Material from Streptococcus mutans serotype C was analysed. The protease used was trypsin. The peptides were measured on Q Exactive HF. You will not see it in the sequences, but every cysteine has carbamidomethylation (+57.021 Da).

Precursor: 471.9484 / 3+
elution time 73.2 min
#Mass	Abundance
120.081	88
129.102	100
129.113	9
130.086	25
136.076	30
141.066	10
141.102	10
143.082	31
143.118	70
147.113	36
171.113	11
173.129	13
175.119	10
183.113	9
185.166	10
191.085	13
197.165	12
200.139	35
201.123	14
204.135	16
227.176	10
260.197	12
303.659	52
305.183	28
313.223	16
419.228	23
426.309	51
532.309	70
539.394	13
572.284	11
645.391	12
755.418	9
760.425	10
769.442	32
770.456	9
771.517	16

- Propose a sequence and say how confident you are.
  KAILIDDILNTGK (prob. 99%)

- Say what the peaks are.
  y1-H2O at 129.102; y1-NH3 at 130.086; y1 at 147.113; b2-NH3 at 183.113; b2 at 200.139; y2 at 204.135; int. IL at 227.176; y3 at 305.183; b3 at 313.223; y4 at 419.228; b4 at 426.309; y5 at 532.309; b5 at 539.394; y6 at 645.391; y7 at 760.425; b7 at 769.442

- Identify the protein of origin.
  Putative ribose-phosphate pyrophosphokinase 2 (prs2, Q8DU94), residues 221 to 233.

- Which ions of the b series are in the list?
  b2, b3, b4, b5 and b7.

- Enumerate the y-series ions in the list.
  y1, y2, y3, y4, y5, y6 and y7.

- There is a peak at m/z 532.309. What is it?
  The ion at m/z 532.309 is y5, corresponding to the last 5 residues (LNTGK), charge 1+.